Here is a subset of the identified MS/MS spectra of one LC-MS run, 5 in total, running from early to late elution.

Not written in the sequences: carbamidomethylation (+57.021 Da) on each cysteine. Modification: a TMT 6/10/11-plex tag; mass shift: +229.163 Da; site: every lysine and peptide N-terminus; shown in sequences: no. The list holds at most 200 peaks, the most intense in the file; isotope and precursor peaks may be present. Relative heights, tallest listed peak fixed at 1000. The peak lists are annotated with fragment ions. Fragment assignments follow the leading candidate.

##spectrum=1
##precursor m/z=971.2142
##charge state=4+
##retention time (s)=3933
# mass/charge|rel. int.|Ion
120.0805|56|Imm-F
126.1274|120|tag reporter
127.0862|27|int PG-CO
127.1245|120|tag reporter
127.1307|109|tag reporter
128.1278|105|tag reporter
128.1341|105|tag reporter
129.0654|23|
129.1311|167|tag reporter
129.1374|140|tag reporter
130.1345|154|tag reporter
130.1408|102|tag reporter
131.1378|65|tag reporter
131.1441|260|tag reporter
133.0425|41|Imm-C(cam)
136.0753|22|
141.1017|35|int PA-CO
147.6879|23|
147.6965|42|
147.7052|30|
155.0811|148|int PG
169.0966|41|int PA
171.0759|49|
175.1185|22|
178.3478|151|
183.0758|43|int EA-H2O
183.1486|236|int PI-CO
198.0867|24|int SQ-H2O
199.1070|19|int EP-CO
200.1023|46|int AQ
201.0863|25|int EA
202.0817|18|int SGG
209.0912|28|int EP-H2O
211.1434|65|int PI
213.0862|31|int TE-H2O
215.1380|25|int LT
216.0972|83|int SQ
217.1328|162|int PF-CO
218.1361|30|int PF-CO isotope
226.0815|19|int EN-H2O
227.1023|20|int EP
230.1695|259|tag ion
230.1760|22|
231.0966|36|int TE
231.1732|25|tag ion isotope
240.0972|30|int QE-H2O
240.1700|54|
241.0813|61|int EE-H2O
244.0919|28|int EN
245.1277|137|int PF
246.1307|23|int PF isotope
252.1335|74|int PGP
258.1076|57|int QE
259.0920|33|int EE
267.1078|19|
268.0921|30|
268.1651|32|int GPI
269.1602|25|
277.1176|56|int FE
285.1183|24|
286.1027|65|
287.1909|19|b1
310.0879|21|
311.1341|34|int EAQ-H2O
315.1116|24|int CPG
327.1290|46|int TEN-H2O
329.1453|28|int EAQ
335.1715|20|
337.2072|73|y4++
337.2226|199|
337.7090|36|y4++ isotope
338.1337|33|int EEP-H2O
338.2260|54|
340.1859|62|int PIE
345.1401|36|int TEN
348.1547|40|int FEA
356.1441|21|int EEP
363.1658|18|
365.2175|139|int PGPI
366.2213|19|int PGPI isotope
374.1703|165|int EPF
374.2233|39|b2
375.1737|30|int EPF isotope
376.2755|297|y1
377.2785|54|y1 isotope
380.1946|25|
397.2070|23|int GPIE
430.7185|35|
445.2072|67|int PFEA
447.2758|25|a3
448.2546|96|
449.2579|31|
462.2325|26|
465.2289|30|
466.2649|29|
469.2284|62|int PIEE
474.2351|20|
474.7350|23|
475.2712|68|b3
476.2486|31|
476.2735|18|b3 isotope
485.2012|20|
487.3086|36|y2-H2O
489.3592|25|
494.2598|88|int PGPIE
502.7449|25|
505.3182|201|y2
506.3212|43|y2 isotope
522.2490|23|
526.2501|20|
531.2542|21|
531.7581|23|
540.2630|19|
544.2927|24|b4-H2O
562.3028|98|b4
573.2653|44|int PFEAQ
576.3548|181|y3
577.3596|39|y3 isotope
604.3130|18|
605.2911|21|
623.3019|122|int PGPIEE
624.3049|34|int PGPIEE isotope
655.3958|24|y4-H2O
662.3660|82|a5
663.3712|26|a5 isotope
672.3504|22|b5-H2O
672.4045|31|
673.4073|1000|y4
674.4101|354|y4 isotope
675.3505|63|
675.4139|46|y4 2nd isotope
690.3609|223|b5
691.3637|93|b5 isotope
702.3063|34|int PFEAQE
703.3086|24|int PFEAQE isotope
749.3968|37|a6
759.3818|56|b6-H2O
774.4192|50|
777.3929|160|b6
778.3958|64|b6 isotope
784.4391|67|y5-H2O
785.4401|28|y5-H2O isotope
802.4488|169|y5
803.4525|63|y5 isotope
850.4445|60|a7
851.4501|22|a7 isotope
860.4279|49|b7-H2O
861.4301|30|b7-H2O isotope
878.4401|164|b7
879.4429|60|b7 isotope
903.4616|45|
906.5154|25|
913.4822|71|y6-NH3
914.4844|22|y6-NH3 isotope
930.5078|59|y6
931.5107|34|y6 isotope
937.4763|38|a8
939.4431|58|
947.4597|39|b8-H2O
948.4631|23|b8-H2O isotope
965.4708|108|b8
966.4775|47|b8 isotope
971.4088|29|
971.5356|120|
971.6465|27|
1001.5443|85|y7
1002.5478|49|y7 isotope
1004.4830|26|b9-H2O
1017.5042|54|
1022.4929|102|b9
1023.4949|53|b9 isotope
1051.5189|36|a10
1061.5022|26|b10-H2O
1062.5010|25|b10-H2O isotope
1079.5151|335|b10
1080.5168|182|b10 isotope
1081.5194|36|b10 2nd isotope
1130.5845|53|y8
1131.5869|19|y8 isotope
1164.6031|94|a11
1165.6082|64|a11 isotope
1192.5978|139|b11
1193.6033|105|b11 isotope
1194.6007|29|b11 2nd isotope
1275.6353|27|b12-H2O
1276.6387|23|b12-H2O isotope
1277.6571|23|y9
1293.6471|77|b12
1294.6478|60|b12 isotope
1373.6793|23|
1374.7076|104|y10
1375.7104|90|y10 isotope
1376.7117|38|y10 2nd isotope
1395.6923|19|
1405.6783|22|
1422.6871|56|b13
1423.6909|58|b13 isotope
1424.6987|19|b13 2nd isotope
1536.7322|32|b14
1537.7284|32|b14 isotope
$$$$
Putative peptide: GSTSQSTSGGLTENTSCPGPIEEPFEAQEPAEK isolated at M+1, 98%
Formula: C157[13C]8H260N40[15N]2O63S; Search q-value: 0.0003

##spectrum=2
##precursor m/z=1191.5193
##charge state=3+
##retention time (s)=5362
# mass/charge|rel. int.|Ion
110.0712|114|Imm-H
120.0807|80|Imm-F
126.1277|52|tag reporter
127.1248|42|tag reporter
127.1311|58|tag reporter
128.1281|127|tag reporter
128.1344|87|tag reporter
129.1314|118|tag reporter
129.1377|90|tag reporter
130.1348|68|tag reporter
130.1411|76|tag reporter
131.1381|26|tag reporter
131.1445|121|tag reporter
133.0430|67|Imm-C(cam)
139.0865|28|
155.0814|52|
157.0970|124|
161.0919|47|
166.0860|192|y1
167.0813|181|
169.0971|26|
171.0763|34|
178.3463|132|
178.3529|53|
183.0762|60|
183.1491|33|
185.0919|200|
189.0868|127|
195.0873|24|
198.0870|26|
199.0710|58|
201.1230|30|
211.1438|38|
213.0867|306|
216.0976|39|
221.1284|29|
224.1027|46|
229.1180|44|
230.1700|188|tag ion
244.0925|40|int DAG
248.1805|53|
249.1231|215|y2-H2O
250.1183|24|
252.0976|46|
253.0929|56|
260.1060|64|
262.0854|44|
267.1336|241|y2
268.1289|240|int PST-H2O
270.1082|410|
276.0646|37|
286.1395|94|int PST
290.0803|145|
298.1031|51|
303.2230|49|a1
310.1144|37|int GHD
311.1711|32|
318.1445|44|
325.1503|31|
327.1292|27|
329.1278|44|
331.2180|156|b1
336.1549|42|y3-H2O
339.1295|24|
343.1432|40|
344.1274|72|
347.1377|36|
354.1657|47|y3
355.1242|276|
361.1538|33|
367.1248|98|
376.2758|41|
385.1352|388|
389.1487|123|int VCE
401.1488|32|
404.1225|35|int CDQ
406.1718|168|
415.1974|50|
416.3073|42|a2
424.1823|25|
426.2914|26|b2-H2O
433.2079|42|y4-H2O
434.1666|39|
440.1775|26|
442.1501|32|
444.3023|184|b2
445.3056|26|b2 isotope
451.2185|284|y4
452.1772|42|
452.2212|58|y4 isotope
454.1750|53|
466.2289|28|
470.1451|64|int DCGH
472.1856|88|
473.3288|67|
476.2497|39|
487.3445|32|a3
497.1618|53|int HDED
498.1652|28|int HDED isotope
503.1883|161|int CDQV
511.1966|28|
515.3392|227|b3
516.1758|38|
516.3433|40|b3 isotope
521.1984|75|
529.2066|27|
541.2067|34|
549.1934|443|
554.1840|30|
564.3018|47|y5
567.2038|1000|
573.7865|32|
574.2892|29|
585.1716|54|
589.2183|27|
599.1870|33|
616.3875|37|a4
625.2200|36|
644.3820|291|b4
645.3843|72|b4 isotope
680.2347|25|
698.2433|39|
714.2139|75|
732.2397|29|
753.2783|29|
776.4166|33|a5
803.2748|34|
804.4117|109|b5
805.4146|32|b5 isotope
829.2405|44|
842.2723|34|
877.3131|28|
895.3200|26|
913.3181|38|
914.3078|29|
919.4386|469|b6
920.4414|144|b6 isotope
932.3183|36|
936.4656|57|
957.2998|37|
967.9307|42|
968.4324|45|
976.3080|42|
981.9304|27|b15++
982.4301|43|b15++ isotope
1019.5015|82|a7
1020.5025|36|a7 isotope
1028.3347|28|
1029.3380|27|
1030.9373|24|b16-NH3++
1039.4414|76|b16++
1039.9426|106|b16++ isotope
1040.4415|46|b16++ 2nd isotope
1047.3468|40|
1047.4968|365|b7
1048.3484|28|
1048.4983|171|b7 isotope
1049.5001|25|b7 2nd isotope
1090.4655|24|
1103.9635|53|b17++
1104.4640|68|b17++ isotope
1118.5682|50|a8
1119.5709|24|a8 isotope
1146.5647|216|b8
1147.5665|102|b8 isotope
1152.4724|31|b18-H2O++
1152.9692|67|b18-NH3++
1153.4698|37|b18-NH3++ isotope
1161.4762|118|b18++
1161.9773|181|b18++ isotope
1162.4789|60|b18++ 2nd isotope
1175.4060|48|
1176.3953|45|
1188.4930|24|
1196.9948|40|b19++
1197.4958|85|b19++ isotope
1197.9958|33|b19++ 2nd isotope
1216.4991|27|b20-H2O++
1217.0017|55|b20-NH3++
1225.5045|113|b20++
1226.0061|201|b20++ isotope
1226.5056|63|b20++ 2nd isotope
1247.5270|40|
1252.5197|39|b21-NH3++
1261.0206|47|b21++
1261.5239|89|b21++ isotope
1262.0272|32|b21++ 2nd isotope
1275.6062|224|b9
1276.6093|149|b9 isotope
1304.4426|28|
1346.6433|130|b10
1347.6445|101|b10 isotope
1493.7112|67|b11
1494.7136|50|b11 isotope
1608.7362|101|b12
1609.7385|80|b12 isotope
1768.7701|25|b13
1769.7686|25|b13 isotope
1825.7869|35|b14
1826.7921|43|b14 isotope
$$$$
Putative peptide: TLAECDQVEAFDCGHDEDAGAVCEVLPSTF isolated at M+1, 99%
Formula: C147[13C]4H228N37[15N]O56S3; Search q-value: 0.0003

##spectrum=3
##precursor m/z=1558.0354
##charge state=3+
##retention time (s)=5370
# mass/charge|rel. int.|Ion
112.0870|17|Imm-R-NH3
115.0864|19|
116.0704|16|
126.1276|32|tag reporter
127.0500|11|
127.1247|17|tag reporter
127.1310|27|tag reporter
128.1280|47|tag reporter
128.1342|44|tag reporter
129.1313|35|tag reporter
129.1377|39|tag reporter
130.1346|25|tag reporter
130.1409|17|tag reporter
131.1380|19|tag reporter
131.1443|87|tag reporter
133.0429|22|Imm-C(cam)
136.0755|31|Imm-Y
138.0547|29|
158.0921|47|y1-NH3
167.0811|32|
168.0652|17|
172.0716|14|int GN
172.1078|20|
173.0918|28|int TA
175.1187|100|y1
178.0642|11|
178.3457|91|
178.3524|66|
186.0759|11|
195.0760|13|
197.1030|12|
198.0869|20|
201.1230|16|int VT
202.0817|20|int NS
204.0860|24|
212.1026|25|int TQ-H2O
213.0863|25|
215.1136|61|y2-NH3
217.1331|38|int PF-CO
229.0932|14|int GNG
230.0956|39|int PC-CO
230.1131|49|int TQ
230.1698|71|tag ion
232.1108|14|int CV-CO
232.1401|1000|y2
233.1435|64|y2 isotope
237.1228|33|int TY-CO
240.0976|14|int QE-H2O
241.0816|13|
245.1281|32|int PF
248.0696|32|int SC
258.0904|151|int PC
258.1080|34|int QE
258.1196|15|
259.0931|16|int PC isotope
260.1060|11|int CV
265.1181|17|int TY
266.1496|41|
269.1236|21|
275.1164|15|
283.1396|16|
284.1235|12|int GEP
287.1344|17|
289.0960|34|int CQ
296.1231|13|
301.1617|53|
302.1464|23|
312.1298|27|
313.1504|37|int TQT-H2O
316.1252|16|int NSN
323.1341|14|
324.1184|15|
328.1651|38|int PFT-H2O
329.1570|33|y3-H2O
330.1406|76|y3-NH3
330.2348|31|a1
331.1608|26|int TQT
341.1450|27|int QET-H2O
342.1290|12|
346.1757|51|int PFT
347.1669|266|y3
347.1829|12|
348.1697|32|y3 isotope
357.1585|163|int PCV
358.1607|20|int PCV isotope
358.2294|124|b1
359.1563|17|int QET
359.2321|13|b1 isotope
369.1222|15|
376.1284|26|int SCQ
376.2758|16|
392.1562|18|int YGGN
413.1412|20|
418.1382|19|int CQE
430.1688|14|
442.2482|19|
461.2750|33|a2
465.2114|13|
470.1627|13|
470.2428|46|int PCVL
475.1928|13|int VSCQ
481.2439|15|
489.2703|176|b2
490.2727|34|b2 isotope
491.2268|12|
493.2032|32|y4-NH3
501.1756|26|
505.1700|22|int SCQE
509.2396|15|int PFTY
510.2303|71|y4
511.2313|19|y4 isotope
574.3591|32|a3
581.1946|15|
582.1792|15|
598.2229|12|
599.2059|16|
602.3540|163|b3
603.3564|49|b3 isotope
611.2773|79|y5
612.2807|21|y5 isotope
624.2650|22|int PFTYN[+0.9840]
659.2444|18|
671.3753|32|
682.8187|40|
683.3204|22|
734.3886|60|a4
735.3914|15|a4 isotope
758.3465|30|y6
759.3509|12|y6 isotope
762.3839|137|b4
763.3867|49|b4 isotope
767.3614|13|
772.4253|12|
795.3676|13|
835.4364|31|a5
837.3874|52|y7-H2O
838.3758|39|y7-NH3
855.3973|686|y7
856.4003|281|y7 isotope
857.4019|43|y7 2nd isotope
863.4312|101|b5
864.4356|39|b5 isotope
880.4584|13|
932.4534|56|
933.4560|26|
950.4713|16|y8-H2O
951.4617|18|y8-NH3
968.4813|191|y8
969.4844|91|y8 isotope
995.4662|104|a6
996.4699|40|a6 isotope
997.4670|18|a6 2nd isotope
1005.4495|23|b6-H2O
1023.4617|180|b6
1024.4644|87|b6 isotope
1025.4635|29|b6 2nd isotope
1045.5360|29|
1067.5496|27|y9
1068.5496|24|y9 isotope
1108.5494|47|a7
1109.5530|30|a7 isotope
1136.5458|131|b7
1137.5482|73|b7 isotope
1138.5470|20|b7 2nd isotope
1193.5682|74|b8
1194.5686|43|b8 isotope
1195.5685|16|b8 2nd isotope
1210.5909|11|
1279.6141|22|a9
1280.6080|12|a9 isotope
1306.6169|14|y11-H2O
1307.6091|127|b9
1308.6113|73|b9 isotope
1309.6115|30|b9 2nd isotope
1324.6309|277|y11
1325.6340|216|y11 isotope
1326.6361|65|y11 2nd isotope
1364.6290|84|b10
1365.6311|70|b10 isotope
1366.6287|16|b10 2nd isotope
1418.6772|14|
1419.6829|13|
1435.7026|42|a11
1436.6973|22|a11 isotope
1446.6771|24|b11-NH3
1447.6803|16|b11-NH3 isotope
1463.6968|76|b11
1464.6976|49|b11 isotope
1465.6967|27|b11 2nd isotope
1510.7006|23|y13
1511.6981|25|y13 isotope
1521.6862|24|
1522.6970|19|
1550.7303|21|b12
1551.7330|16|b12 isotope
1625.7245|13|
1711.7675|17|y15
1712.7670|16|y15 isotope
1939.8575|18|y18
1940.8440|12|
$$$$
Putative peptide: QMLCTCLGNGVSCQETAVTQTYGGNSNGEPCVLPFTYN[+0.9840]GR isolated at M+1, 90%
Formula: C191[13C]4H305N54[15N]O68S5

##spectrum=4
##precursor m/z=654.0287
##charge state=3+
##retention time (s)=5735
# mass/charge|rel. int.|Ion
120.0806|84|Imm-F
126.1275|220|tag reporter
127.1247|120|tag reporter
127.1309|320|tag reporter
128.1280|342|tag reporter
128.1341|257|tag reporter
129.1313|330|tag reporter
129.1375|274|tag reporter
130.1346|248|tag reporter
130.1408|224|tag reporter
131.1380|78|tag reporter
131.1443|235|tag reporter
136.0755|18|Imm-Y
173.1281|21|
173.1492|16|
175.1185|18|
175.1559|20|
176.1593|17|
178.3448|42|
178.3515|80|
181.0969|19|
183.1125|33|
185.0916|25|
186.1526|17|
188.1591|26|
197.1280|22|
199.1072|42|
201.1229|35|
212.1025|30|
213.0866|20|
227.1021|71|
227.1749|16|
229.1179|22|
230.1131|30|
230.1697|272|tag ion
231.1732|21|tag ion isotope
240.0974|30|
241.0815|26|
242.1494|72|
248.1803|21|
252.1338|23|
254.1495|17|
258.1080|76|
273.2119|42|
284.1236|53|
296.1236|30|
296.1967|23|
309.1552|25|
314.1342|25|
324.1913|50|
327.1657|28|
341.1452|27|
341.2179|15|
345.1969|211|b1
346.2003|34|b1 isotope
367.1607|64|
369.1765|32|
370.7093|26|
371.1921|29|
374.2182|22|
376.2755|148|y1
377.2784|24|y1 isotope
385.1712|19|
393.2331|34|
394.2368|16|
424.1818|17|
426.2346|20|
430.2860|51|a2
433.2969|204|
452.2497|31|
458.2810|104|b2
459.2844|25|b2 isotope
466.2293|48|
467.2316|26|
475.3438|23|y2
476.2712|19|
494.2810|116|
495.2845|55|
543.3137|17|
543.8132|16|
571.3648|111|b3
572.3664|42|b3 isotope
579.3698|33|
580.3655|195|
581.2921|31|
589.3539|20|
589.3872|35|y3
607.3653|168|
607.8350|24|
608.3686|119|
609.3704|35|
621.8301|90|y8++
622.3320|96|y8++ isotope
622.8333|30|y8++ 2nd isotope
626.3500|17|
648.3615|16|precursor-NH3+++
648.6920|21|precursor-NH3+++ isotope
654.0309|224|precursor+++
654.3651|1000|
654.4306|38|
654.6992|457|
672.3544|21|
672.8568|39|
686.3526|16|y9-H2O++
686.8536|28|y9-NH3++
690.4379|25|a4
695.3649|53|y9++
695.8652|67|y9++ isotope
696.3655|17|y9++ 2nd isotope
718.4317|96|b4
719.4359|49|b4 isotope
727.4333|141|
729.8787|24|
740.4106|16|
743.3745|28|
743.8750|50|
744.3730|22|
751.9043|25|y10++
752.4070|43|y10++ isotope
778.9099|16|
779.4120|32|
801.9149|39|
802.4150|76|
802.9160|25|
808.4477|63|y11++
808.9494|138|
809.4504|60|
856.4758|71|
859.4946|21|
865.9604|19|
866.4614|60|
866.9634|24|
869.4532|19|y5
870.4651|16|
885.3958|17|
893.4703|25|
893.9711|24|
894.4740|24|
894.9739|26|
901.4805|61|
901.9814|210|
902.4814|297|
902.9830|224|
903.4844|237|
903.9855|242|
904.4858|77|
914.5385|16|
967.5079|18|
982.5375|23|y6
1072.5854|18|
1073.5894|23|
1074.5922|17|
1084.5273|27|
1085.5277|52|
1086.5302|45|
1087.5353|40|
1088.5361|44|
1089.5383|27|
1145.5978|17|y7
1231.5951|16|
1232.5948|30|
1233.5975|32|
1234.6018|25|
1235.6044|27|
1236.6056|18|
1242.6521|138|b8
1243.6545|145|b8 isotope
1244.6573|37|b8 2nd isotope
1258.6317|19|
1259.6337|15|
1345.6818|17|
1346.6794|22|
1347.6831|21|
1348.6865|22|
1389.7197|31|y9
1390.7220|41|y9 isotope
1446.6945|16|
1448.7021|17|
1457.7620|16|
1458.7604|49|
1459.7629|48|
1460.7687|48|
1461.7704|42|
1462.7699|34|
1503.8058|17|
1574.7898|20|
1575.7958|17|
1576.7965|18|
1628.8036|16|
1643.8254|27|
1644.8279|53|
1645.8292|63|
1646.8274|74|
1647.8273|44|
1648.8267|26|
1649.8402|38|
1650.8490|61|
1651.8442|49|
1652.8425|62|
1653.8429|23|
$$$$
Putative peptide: DILFPYIEENVK with a sodium ion in place of a proton (+21.982 Da) (unlocalised), 90%

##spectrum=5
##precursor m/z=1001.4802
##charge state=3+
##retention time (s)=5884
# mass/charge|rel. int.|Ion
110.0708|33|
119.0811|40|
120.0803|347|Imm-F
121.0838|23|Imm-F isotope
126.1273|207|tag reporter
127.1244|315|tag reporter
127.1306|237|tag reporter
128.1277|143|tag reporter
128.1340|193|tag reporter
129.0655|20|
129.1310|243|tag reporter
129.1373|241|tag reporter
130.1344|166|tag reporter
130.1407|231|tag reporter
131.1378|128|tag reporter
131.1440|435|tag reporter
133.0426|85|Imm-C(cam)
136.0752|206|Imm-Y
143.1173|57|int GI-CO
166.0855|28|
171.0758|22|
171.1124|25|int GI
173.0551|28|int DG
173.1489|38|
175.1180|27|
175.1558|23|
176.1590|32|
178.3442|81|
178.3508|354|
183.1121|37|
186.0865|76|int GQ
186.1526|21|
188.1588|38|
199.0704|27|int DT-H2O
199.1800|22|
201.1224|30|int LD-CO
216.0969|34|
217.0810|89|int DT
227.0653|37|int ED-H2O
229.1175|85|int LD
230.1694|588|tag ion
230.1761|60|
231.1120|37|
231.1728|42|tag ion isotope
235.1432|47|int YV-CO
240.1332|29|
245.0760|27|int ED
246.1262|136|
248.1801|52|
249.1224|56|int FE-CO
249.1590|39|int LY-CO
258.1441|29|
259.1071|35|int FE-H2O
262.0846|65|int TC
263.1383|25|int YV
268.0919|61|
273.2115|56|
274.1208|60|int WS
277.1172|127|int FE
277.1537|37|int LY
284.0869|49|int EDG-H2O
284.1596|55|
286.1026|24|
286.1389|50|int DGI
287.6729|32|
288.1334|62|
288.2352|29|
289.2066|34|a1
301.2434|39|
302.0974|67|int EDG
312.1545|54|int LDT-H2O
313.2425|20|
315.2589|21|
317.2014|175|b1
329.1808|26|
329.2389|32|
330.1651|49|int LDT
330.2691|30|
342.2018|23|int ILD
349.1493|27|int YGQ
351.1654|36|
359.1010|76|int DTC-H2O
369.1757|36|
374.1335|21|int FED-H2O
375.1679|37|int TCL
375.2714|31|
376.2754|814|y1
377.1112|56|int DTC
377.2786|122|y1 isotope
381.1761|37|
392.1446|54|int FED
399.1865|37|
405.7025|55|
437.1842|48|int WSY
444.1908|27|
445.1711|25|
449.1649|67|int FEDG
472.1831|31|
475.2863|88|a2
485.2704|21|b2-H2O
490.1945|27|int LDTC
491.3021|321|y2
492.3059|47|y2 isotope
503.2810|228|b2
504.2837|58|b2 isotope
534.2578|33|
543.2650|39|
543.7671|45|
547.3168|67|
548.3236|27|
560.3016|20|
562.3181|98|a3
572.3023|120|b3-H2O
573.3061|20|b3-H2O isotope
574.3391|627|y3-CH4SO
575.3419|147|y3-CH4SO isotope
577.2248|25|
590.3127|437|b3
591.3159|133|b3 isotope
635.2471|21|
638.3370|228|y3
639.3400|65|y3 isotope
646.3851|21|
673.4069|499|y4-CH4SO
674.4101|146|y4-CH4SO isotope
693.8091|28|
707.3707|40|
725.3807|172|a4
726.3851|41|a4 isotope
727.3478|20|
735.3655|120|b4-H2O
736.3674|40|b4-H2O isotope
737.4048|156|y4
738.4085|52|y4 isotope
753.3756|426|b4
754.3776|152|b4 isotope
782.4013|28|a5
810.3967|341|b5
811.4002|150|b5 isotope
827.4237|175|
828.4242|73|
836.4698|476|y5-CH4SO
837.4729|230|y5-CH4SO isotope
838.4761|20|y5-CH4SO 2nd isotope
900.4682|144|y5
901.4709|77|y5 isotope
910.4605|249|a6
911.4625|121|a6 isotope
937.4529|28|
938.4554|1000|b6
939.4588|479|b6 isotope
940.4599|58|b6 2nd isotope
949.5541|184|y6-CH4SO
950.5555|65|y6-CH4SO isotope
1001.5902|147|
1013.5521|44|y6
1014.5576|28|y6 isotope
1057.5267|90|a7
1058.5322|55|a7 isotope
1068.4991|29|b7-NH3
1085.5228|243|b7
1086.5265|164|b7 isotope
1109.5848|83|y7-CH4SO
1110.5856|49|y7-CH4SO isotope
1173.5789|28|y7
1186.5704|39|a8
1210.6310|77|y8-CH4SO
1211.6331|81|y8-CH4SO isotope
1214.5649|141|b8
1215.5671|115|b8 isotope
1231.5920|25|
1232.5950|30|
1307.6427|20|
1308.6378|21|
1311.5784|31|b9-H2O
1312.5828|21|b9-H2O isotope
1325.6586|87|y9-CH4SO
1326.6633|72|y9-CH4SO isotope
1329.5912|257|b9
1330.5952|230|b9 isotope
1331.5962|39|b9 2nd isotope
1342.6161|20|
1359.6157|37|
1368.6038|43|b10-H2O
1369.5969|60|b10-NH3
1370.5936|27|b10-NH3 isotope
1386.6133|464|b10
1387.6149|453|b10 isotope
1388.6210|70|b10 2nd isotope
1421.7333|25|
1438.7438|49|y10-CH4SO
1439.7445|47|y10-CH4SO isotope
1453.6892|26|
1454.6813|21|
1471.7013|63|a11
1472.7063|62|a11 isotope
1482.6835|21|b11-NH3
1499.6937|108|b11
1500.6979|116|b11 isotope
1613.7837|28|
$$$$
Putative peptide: SWSYGQFEDGILDTCLYVM[+15.9949]DK isolated at M+1, 99%
Formula: C129[13C]8H203N27[15N]2O42S2; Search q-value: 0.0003

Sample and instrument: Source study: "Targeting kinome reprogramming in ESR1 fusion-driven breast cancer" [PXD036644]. Species in the dataset: Homo sapiens and Mus musculus. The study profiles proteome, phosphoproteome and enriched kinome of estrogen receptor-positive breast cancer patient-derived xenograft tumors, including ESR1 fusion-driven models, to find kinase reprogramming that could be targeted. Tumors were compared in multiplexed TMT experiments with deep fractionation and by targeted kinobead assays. The protein sample was treated with trypsin for digestion. Data were collected with HCD fragmentation on LTQ Orbitrap.